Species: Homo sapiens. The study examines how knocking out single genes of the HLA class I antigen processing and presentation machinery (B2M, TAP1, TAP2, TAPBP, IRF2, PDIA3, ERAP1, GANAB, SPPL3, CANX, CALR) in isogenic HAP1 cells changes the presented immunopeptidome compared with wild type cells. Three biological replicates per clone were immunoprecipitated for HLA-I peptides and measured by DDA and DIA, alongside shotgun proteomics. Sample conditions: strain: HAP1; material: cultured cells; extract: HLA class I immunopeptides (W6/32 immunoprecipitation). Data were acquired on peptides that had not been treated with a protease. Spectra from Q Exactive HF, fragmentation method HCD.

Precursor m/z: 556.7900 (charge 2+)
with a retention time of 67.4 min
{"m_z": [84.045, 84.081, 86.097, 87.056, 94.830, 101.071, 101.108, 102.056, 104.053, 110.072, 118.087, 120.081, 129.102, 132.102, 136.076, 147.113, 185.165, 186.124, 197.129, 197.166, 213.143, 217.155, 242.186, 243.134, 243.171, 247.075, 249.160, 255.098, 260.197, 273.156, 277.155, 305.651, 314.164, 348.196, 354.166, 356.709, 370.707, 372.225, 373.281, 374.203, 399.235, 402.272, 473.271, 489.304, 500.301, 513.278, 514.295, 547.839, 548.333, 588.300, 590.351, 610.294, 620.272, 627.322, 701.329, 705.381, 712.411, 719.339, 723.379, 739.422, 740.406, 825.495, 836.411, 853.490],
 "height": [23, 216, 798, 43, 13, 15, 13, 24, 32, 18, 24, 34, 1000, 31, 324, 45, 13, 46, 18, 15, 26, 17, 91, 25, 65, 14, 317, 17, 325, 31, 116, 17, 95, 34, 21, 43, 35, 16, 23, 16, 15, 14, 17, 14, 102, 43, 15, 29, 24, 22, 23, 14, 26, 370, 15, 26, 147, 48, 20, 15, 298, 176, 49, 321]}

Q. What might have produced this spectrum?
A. YLMDTSGKVV (very strong, 99%)

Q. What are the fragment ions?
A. 84.081 -> imm(K-17); 86.097 -> imm(L/I); 101.108 -> imm(K); 104.053 -> imm(M); 118.087 -> y1; 136.076 -> imm(Y); 217.155 -> y2; 249.160 -> a2; 273.156 -> internal SGK; 277.155 -> b2; 372.225 -> internal SGKV; 374.203 -> internal TSGK; 402.272 -> y4; 489.304 -> y5; 590.351 -> y6; 705.381 -> y7

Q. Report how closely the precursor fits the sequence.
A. From the calculated m/z, 556.7864, an error of +6.4 ppm follows.

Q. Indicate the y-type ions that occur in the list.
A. y1, y2, y4, y5, y6 and y7.

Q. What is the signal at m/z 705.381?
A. You are looking at y7 at m/z 705.381, which corresponds to the last 7 residues (DTSGKVV), charge 1+.